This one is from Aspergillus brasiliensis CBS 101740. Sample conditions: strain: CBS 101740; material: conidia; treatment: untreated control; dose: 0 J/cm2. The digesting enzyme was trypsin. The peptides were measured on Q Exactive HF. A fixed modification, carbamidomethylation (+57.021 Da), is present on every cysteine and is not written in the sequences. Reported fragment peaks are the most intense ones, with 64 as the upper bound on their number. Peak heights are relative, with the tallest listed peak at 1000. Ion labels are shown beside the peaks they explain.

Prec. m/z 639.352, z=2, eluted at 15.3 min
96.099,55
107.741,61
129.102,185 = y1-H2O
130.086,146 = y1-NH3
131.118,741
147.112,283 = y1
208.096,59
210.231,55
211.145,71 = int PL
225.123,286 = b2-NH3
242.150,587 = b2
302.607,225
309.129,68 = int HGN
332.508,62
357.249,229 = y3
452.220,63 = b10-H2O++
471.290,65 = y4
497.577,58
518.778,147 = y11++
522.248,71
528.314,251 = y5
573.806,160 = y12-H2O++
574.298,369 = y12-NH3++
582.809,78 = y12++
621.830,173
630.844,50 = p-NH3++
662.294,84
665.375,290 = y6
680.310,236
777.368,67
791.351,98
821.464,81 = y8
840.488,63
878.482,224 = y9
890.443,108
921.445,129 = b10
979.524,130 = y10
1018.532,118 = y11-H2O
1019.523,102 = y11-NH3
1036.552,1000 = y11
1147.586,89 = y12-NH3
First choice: LQGTGGVHGNPLK
Posterior probability: 99%
Other candidates: n/a
Modifications: none
Bonds covered: 10 of 12
Species: Aspergillus brasiliensis
Stretches of unproven order: G6-V7, P11-L12